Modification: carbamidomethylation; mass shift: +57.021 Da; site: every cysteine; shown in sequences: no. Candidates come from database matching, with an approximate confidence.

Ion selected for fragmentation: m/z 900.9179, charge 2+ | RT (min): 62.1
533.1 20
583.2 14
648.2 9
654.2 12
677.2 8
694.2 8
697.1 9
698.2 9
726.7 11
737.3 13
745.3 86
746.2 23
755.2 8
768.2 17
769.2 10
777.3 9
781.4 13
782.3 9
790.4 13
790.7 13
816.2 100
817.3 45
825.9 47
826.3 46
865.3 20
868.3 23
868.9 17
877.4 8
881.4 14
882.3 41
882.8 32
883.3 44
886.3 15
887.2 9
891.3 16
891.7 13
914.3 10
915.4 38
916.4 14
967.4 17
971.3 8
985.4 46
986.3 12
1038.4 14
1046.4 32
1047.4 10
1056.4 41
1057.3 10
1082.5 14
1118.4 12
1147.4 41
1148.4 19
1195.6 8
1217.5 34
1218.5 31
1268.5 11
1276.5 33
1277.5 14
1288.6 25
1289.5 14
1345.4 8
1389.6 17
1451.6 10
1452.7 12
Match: APGDALETMVAPDGEEAK
Estimated probability: 99%
Mods: none
Bonds covered: 10 of 17
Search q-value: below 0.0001
Observed mass: 1799.821 Da
Residues whose order the peaks leave open: P2-A5, G14-K18
Fragment matches:
m/z 533.1: y(5)
m/z 648.2: y(6)
m/z 654.2: b(7)
m/z 737.3: b(8)-H2O
m/z 745.3: y(7)
m/z 746.2: y(7) 13C
m/z 755.2: b(8)
m/z 816.2: y(8)
m/z 817.3: y(8) 13C
m/z 865.3: y(17)(2+)
m/z 868.3: b(9)-H2O
m/z 886.3: b(9)
m/z 887.2: b(9) 13C
m/z 891.7: prec-H2O(2+)
m/z 915.4: y(9)
m/z 916.4: y(9) 13C
m/z 967.4: b(10)-H2O
m/z 985.4: b(10)
m/z 986.3: b(10) 13C
m/z 1038.4: b(11)-H2O
m/z 1046.4: y(10)
m/z 1047.4: y(10) 13C
m/z 1056.4: b(11)
m/z 1057.3: b(11) 13C
m/z 1147.4: y(11)
m/z 1148.4: y(11) 13C
m/z 1268.5: b(13)
m/z 1276.5: y(12)
m/z 1277.5: y(12) 13C
m/z 1389.6: y(13)

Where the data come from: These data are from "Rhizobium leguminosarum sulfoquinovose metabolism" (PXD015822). Source organism: Rhizobium cf. leguminosarum. Conditions of this sample: material: whole cell lysate; treatment: sulfoquinovose. Proteolysis was carried out with trypsin. Instrument used: LTQ Orbitrap Elite. Fragmentation used: CID. Expect fragment mass errors of up to 0.5 m/z.